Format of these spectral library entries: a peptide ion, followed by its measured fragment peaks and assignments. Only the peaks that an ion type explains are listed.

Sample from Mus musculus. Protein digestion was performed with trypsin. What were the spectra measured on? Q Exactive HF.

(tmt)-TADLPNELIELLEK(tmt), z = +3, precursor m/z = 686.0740
102.056, 0.166 <imm E>
199.181, 0.061 <internal-LI-CO>
212.103, 0.218 <internal-PN>
215.139, 0.102 <internal-EL-CO>
227.176, 0.022 <internal-LI>
230.170, 0.370 <cleaved tag>
243.134, 0.115 <internal-EL>
244.093, 0.024 <internal-NE>
331.218, 0.023 <b1>
341.146, 0.235 <internal-PNE>
356.218, 0.023 <internal-ELI>
376.276, 0.496 <y1>
402.257, 0.020 <b2>
487.309, 0.072 <y6(2+)>
505.319, 0.402 <y2>
517.283, 0.552 <b3>
602.372, 0.026 <a4>
618.404, 0.344 <y3>
630.367, 1.000 <b4>
731.490, 0.131 <y4>
813.471, 0.026 <a6>
841.463, 0.217 <b6>
860.528, 0.119 <y5>
942.508, 0.060 <a7>
970.507, 0.419 <b7>
973.613, 0.062 <y6>
1083.589, 0.137 <b8>
How sure: 99%

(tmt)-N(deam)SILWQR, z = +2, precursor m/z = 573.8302
101.072, 0.092 <imm Q>
112.088, 0.104 <imm R-NH3>
157.109, 0.030 <y1-H2O>
158.093, 0.149 <y1-NH3>
159.092, 0.771 <imm W>
173.129, 0.066 <internal-SI-CO>
175.119, 0.673 <y1>
201.124, 0.100 <internal-SI>
230.171, 0.439 <cleaved tag>
272.175, 0.058 <internal-LW-CO>
286.151, 0.205 <y2-NH3>
300.172, 0.092 <internal-LW>
303.178, 0.071 <y2>
314.208, 0.083 <internal-SIL>
315.145, 0.085 <internal-WQ>
345.198, 1.000 <b1>
432.230, 0.366 <b2>
472.231, 0.180 <y3-NH3>
489.258, 0.107 <y3>
500.288, 0.033 <internal-SILW>
517.319, 0.211 <a3>
527.304, 0.035 <b3-H2O>
545.314, 0.491 <b3>
602.341, 0.035 <y4>
630.402, 0.195 <a4>
658.399, 0.482 <b4>
715.423, 0.033 <y5>
802.459, 0.837 <y6>
816.481, 0.035 <a5>
844.482, 0.030 <b5>
How sure: 99%

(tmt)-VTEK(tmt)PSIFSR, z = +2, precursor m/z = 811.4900
112.088, 0.044 <imm R-NH3>
158.093, 0.034 <y1-NH3>
175.119, 0.227 <y1>
230.171, 1.000 <cleaved tag>
262.151, 0.043 <y2>
301.244, 0.254 <a1>
329.239, 0.227 <b1>
409.220, 0.052 <y3>
430.287, 0.073 <b2>
522.306, 0.031 <y4>
531.335, 0.056 <a3>
532.328, 0.091 <y7(2+)>
550.841, 0.098 <b6(2+)>
559.330, 0.141 <b3>
588.356, 0.050 <internal-TEK(tmt)>
607.383, 0.068 <b7(2+)>
647.372, 0.056 <y9(2+)>
680.917, 0.055 <b8(2+)>
689.364, 0.038 <y6-NH3>
706.390, 0.211 <y6>
802.484, 0.088 <p-H2O(2+)>
802.979, 0.181 <p-NH3(2+)>
888.592, 0.060 <a4>
916.588, 0.096 <b4>
1046.626, 0.040 <y7-NH3>
1063.650, 0.166 <y7>
1192.689, 0.058 <y8>
1276.713, 0.049 <y9-NH3>
1293.739, 0.212 <y9>
How sure: 99%

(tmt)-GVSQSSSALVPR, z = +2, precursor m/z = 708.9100
112.087, 0.134 <imm R-NH3>
158.093, 0.195 <y1-NH3>
175.119, 0.780 <y1>
230.171, 1.000 <cleaved tag>
255.145, 0.367 <y2-NH3>
259.197, 0.103 <a1>
272.172, 0.382 <y2>
287.192, 0.303 <b1>
358.266, 0.213 <a2>
386.261, 0.172 <b2>
473.293, 0.090 <b3>
601.351, 0.174 <b4>
688.386, 0.103 <b5>
775.418, 0.087 <b6>
816.460, 0.087 <y8>
844.436, 0.117 <b7-H2O>
862.449, 0.222 <b7>
905.492, 0.106 <a8>
915.475, 0.092 <b8-H2O>
933.486, 0.482 <b8>
1031.549, 0.148 <y10>
1046.571, 0.238 <b9>
How sure: 99%